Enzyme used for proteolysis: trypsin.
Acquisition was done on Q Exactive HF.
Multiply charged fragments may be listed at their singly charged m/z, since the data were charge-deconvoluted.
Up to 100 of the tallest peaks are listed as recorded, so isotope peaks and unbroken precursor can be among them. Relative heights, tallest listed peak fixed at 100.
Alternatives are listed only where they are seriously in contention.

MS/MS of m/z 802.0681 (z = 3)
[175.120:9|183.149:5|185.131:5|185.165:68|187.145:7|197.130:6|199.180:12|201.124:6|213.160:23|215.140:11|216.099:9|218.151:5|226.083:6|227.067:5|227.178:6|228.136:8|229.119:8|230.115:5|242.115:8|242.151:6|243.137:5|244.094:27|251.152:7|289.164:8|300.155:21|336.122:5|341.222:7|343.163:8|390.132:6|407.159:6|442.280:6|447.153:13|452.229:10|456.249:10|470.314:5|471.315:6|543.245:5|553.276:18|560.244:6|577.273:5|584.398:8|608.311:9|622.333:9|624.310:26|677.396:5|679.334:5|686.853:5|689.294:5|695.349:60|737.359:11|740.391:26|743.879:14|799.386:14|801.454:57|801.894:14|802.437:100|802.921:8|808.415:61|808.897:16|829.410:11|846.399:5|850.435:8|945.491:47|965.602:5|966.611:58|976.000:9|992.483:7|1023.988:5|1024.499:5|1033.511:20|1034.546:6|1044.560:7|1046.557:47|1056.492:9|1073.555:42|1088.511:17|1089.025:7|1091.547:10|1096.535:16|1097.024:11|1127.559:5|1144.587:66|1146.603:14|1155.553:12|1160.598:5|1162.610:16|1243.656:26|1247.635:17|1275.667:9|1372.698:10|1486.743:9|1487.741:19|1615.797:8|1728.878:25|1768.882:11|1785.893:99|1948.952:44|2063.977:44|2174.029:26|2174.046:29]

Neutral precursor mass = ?
2403.182 Da, obtained as 3 × (m/z − 1.00728).

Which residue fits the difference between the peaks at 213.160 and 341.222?
The step is 128.062; glutamine (Q) has residue mass 128.059 and matches it.

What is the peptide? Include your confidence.
LVQDYGLENEVAQHLAATYGGR
How sure: near certain, 99%

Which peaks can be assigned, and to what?
y1 (175.120), int(LA) (185.131), a2 (185.165), int(EV-CO) (201.124), b2 (213.160), int(LE-CO) (215.140), int(QD-CO) (216.099), int(VQ) (228.136), int(EV) (229.119), int(LE) (243.137), int(QD) (244.094), int(HL) (251.152), y3 (289.164), int(GLE) (300.155), int(DYG) (336.122), b3 (341.222), int(VQD) (343.163), int(QDY) (407.159), y4 (452.229), b4 (456.249), y5 (553.276), y12^2+ (622.333), y6 (624.310), y13^2+ (686.853), y7 (695.349), y14^2+ (743.879), y15-H2O^2+ (799.386), y9 (945.491), y19-NH3^2+ (1023.988), y19-NH3^2+ isotope (1024.499), y10 (1073.555), y20^2+ (1096.535), y11-NH3 (1127.559), y11 (1144.587), y12 (1243.656), y13 (1372.698), y14 (1486.743), y15 (1615.797), y16 (1728.878), y17-NH3 (1768.882), y17 (1785.893), y18 (1948.952), y19 (2063.977), y20-H2O (2174.029)

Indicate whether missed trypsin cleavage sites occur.
None.

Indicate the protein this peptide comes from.
Glycerol-3-phosphate dehydrogenase, mitochondrial (gpd2, F1Q555), residues 482 to 503.